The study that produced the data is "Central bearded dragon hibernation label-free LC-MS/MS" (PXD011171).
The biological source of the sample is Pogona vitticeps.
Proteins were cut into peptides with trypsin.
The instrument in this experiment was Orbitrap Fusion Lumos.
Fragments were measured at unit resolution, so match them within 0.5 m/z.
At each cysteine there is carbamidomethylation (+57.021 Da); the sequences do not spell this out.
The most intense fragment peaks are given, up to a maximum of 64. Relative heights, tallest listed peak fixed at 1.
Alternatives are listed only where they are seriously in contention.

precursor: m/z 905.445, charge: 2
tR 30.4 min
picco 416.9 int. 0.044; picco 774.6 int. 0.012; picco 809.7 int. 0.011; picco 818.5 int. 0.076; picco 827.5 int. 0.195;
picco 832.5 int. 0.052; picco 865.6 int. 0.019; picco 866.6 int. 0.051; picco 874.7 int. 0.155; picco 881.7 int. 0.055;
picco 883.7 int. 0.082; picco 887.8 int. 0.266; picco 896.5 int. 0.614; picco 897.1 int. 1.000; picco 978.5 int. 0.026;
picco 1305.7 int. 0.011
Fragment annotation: [(832.5, "y7"), (978.5, "b11"), (1305.7, "b14"), (818.5, "b17^2+"), (896.5, "parent-H2O^2+")]
Sequence: TASLSSATSGDGNRSRSR (prob. 60%)